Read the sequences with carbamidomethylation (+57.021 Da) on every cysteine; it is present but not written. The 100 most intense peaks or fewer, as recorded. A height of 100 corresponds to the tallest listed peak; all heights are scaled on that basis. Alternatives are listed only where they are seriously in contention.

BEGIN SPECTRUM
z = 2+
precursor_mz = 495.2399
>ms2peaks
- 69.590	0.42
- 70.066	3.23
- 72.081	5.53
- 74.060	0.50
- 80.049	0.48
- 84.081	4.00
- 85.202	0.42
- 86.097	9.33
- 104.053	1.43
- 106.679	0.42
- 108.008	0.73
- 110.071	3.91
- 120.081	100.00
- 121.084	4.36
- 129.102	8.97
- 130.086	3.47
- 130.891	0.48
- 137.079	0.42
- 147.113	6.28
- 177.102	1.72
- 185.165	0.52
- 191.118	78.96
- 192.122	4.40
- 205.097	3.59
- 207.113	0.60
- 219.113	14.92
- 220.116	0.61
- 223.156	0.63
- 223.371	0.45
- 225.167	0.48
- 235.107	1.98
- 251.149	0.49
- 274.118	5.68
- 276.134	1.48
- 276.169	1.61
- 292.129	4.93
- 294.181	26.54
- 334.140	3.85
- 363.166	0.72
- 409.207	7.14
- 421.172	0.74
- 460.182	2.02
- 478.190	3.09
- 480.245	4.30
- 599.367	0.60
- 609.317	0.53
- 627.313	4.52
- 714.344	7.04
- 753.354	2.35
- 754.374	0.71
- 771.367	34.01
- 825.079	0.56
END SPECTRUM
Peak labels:
y1 147.113
y2 294.181
y3 409.207
y4 480.245
y5 627.313
y6 714.344
y7 771.367
b2 219.113
b3 276.134
b4 363.166
y1-H2O 129.102
y1-NH3 130.086
y2-H2O 276.169
y7-H2O 753.354
a2 191.118
internal-FG-CO 177.102
internal-FG 205.097
internal-SF-CO 207.113
internal-SF 235.107
internal-FGS-H2O 274.118
internal-FGS 292.129
internal-FAD 334.140
internal-SFAD 421.172
imm. K-NH3 84.081
imm. F 120.081
imm. F isotope 121.084
a2 isotope 192.122
b2 isotope 220.116
Ranked matches:
- AFGSFADFK, probability 99%
Elemental formula: C48H64N10O13
Monoisotopic mass: 988.4654 Da
Mass error: -0.2 ppm
Matched intensity: 90%
Backbone bonds with an ion: 7 of 8
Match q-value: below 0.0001
Taxon: Nitrososphaera viennensis
Neutral mass: 988.465 Da
Stretches of unproven order: A1-F2

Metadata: The sample comes from Nitrososphaera viennensis EN76. The sample: strain: EN76; material: cells; treatment: copper limitation (TETA chelator); time: 13 days; extract: TRIzol protein extract. The enzyme used for digestion was trypsin. The spectra were recorded on Q Exactive Plus. The software merged each recognised isotope cluster into one peak at charge 1.